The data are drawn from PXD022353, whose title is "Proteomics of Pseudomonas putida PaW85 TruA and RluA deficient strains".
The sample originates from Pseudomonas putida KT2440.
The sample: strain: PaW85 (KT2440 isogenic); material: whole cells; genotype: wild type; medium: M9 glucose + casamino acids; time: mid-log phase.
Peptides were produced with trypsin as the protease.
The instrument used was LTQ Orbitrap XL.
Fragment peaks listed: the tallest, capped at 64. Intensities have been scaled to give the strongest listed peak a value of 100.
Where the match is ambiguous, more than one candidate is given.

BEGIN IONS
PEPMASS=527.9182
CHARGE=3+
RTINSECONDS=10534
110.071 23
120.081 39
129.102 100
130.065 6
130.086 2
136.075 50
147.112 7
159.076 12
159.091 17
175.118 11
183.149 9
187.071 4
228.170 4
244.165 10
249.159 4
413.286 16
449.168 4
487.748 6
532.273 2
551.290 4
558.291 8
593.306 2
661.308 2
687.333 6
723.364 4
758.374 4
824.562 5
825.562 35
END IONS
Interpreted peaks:
y1	147.112
y2	244.165
y6	558.291
y7	687.333
y8	758.374
b2	187.071
b4	449.168
b6	661.308
y1-H2O	129.102
y1-NH3	130.086
a2	159.076
imm F	120.081
imm Y	136.075
First choice: DAFDVLYAEGADAPK [high, 99%]
Modified residues: none
Molecular formula: C71H104N16O25
Explained intensity: 63%
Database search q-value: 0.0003
Protein match: Allantoinase (puuE, Q88F13)
Location: 238-252
Organism: Pseudomonas putida